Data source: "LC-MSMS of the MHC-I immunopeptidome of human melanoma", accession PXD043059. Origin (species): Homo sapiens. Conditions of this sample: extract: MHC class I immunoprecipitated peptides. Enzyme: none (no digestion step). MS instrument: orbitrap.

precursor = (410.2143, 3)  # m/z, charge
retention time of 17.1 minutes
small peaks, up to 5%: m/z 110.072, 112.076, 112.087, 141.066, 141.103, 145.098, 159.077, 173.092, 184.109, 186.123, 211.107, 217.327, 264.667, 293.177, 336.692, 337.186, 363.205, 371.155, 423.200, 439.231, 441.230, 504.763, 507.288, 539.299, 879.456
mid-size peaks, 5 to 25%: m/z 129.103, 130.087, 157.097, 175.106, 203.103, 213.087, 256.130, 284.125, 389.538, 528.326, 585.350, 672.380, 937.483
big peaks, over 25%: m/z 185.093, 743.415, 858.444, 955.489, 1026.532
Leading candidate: TTAPDASGPQKR
Reliability: 99%
Mods: none
Chemical formula: C50H85N17O19
Theoretical neutral mass: 1227.6208 Da
Error: +0.2 ppm
Protein: Peroxisomal biogenesis factor 19 (PEX19, P40855)
Residues: 42-53
Protein's organism: Homo sapiens
Measured neutral mass: 1227.621 Da
Residues whose order the peaks leave open: P9-R12
Fragment assignments: 112.087 R-NH3 immonium; 141.066 int AS-H2O; 145.098 int TA-CO; 159.077 int AS; 173.092 int TA; 175.106 a2; 185.093 b2-H2O; 203.103 b2; 213.087 int PD; 256.130 b3-H2O; 264.667 y4 2+; 284.125 int APD; 293.177 y5 2+; 336.692 y6 2+; 363.205 y7-H2O 2+; 371.155 int PDAS; 504.763 y10-H2O 2+; 528.326 y4; 585.350 y5; 672.380 y6; 743.415 y7; 858.444 y8; 937.483 y9-H2O; 955.489 y9; 1026.532 y10